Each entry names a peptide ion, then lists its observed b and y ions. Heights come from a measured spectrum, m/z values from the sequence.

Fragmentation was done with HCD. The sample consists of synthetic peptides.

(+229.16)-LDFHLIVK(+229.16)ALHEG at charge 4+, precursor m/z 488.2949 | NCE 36
205.082: 3 (y2)
342.141: 25 (y3)
343.254: 8 (b1)
371.708: 61 (b4^2+)
428.250: 33 (b5^2+)
442.264: 4 (y6^2+)
449.277: 6 (y10^3+)
455.225: 2 (y4)
458.281: 100 (b2)
475.639: 33 (b8^3+)
484.792: 10 (b6^2+)
491.798: 8 (y7^2+)
498.299: 3 (y11^3+)
499.318: 47 (b9^3+)
526.262: 2 (y5)
534.326: 4 (b7^2+)
537.013: 6 (b10^3+)
548.340: 16 (y8^2+)
582.699: 1 (b11^3+)
604.882: 17 (y9^2+)
605.350: 74 (b3)
673.411: 2 (y10^2+)
712.955: 3 (b8^2+)
742.409: 23 (b4)
748.474: 7 (b9^2+)
805.016: 7 (b10^2+)
855.493: 3 (b5)
883.520: 3 (y6)
968.577: 1 (b6)
982.588: 3 (y7)

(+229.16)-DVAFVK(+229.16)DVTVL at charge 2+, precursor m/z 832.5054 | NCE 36
231.170: 3 (y2)
345.197: 36 (b1)
444.266: 18 (b2)
515.303: 23 (b3)
559.852: 11 (b6^2+)
617.366: 100 (b7^2+)
662.371: 21 (b4)
666.900: 30 (b8^2+)
717.424: 40 (b9^2+)
761.440: 13 (b5)
766.958: 14 (b10^2+)
903.571: 8 (y6)
1002.640: 4 (y7)
1149.708: 4 (y8)
1220.745: 4 (y9)
1233.724: 2 (b7)
1319.814: 3 (y10)

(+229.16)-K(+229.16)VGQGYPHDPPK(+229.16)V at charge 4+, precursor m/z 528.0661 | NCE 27
286.702: 3 (y3^2+)
335.228: 83 (y4^2+)
392.742: 4 (y5^2+)
436.292: 1 (b4^2+)
442.596: 15 (b8^3+)
464.803: 7 (b5^2+)
475.344: 3 (y2)
480.938: 100 (b9^3+)
509.798: 2 (y7^2+)
513.289: 8 (b10^3+)
546.334: 33 (b6^2+)
572.397: 15 (y3)
594.861: 1 (b7^2+)
663.390: 7 (b8^2+)
669.450: 38 (y4)
720.904: 46 (b9^2+)
784.477: 4 (y5)
1091.661: 1 (b6)